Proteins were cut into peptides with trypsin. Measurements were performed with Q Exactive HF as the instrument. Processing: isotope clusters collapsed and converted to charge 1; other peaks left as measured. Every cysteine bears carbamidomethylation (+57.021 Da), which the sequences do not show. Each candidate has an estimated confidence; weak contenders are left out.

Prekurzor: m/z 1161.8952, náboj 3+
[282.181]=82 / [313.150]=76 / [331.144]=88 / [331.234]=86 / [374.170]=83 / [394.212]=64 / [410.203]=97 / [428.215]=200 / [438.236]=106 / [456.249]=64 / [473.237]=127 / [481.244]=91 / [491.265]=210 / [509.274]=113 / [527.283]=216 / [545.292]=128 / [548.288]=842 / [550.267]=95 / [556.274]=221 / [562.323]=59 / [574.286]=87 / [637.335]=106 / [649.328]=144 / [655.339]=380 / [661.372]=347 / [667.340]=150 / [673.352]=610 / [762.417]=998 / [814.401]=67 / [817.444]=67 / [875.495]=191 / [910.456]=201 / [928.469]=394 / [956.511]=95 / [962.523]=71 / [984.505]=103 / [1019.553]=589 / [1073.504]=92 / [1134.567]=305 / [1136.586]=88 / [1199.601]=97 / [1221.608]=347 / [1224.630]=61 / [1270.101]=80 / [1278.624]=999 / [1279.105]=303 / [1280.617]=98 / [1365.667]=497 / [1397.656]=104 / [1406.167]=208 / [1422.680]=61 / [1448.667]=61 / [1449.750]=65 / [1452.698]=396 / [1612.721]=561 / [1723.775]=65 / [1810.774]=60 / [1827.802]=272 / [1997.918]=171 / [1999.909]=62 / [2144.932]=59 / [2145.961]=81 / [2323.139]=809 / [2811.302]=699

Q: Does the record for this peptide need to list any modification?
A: Modifications to report: none.

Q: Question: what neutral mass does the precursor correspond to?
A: 3482.664 Da, from (m/z − 1.00728) × 3.

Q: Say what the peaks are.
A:
* 282.181 = b3-H2O
* 313.150 = int QPS
* 331.144 = int LGC
* 331.234 = y3
* 456.249 = b5-H2O
* 491.265 = y4
* 527.283 = b6-H2O
* 545.292 = b6
* 548.288 = y5
* 655.339 = b7-H2O
* 661.372 = y6
* 673.352 = b7
* 762.417 = y7
* 875.495 = y8
* 910.456 = b10-H2O
* 928.469 = b10
* 962.523 = y9
* 1019.553 = y10
* 1134.567 = y11
* 1221.608 = y12
* 1270.101 = y25-NH3 2+
* 1278.624 = y13
* 1365.667 = y14
* 1397.656 = y28-NH3 2+
* 1406.167 = y28 2+
* 1452.698 = y15
* 1612.721 = y16
* 1723.775 = y17-NH3
* 1810.774 = y18-NH3
* 1827.802 = y18
* 1997.918 = y20
* 2811.302 = y28

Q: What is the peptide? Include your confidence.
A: VTVSSAQPSAPQSVFGLSQCSSGSDGSITLGCLAK 0.99

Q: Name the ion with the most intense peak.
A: The peak at m/z 1278.624 is the ion y13, which here means the last 13 residues (GSDGSITLGCLAK), charge 1+.

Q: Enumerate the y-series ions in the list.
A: y3, y4, y5, y6, y7, y8, y9, y10, y11, y12, y13, y14, y15, y16, y18, y20 and y28.

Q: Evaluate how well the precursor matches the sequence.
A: Calc. m/z 1161.8959, error -0.6 ppm.

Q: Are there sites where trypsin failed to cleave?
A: The peptide contains none.